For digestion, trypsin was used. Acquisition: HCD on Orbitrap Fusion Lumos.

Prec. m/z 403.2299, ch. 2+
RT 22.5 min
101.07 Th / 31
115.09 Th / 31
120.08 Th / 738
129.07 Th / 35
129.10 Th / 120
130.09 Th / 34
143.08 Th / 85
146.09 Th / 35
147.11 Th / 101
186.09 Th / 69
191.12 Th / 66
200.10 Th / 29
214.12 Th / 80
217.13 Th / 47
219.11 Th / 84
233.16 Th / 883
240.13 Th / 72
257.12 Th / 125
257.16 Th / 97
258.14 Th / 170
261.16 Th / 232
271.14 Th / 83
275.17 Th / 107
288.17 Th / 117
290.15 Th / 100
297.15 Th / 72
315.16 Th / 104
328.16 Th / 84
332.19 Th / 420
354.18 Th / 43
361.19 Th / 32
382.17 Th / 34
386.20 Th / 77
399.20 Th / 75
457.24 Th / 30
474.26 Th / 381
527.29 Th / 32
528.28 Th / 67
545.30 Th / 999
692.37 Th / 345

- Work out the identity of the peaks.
  147.11 [y1 +K]; 275.17 [y2 +Q]; 545.30 [y6]; 692.37 [y7 +F]; 261.16 [b2 +LF]; 332.19 [b3 +A]; 474.26 [b5 +AA]; 129.10 [y1-H2O]; 130.09 [y1-NH3]; 257.16 [y2-H2O]; 258.14 [y2-NH3]; 315.16 [y3-NH3]; 386.20 [y4-NH3]; 457.24 [y5-NH3]; 528.28 [y6-NH3]; 233.16 [a2]; 115.09 [internal-AA-CO]; 129.07 [internal-AG]; 143.08 [internal-AA]; 186.09 [internal-GQ]; 191.12 [internal-FA-CO]; 200.10 [internal-AAG]; 214.12 [internal-AAA]; 219.11 [internal-FA]; 257.12 [internal-AGQ]; 271.14 [internal-AAAG]; 290.15 [internal-FAA]; 328.16 [internal-AAGQ]; 361.19 [internal-FAAA]; 101.07 [imm(Q)]; 120.08 [imm(F)]

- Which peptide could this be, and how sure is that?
  1) LFAAAGQK 99%